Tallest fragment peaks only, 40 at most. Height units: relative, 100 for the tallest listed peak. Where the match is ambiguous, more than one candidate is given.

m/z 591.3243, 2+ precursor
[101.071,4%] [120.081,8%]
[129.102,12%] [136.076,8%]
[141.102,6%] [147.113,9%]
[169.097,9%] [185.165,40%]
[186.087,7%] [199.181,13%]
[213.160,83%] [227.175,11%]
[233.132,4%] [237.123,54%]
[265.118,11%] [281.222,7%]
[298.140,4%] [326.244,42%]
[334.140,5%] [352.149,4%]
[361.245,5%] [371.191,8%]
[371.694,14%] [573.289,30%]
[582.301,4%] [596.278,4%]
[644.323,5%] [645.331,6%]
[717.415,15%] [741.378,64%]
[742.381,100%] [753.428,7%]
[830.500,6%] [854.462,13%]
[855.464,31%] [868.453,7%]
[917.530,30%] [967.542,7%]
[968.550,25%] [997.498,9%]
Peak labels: y1+ at 147.113; y3+ at 361.245; y7+ at 717.415; y8+ at 830.500; y9+ at 917.530; b2+ at 265.118; b3+ at 352.149; y1-H2O+ at 129.102; b3-H2O+ at 334.140; a2+ at 237.123; imm Y at 136.076
Top hit: TYSLGDAITIK (99%)
Modifications: none; Elemental formula: C53H88N12O18; Calculated monoisotopic mass: 1180.6340 Da; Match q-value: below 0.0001; Organism: Bacteroides intestinalis
Probable co-eluting peptide: VLILPAPAEEK, 2+, precursor 590.35. Ions: b2+ at 213.160; b3+ at 326.244; y5+ at 573.289; y6+ at 644.323; y7+ at 741.378; y8+ at 854.462; y9+ at 967.542

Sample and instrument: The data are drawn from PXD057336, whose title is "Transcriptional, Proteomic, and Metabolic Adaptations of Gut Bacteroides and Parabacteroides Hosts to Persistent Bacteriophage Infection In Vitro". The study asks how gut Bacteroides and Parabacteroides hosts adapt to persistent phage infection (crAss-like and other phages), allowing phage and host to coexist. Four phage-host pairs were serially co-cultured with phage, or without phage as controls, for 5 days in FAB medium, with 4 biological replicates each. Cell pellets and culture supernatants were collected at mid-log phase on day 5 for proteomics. The enzyme used for digestion was trypsin. Recorded with HCD fragmentation (instrument: Orbitrap Exploris 480).